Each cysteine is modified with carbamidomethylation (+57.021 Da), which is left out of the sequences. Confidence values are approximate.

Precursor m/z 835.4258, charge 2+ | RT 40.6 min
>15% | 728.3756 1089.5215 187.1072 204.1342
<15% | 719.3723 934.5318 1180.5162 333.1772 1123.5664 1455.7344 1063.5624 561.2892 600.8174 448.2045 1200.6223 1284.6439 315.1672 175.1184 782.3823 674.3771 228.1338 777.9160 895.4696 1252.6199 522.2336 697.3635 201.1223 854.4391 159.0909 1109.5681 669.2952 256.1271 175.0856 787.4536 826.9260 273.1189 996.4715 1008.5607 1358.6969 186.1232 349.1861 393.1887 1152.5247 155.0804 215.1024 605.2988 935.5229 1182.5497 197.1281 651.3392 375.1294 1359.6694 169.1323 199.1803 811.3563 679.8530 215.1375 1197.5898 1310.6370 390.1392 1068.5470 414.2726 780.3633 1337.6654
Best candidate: DVPGTHEFLLLDEGK
Confidence: firm
Runners-up: none
Calculated mass: 1668.8359 Da
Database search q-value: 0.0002
Residues the ladder does not order: G14-K15
Assignments:
155.0804 → PG internal
169.1323 → VP-CO internal
186.1232 → y2-H2O
187.1072 → a2
197.1281 → VP internal
204.1342 → y2
215.1024 → b2
256.1271 → PGT internal
315.1672 → y3-H2O
333.1772 → y3
393.1887 → PGTH internal
448.2045 → y4
522.2336 → PGTHE internal
561.2892 → y5
600.8174 → y10++
651.3392 → y11++
669.2952 → PGTHEF internal
674.3771 → y6
679.8530 → y12++
719.3723 → y13-H2O++
728.3756 → y13++
777.9160 → y14++
787.4536 → y7
826.9260 → precursor-NH3++
934.5318 → y8
996.4715 → b9
1063.5624 → y9
1109.5681 → b10
1200.6223 → y10
1284.6439 → y11-NH3
1337.6654 → b12
1358.6969 → y12
1455.7344 → y13

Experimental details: The sample material stems from Nicotiana benthamiana. Sample conditions: material: leaf; treatment: biotin labelling; time: 30 min; extract: streptavidin enrichment of biotinylated proteins. The proteins were cleaved with trypsin. MS2 spectra: HCD, acquired on Q Exactive.